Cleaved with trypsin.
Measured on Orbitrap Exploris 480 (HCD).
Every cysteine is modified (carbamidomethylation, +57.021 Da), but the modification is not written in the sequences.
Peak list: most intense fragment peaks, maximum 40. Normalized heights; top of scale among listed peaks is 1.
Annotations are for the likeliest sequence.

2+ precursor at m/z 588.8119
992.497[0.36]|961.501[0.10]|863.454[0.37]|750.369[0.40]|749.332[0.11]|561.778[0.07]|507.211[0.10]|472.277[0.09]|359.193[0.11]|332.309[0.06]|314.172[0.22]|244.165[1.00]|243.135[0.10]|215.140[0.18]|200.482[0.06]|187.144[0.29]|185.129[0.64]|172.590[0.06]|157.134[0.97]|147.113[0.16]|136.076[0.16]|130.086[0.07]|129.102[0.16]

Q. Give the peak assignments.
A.
- 129.102: y1-18
- 130.086: y1-17
- 136.076: immonium Y
- 147.113: y1
- 157.134: a2
- 185.129: b2
- 215.140: int(LE-28)
- 243.135: int(LE)
- 244.165: y2
- 314.172: b3
- 359.193: y3
- 472.277: y4
- 507.211: int(YDLD)
- 750.369: y6
- 863.454: y7
- 992.497: y8

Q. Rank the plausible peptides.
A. ALELYDLDPK (99%)

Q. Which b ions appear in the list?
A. b2 and b3.

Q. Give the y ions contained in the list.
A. y1, y2, y3, y4, y6, y7 and y8.

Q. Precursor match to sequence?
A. Error +1.6 ppm vs. calculated m/z 588.8110.

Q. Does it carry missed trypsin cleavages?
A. Count: 0.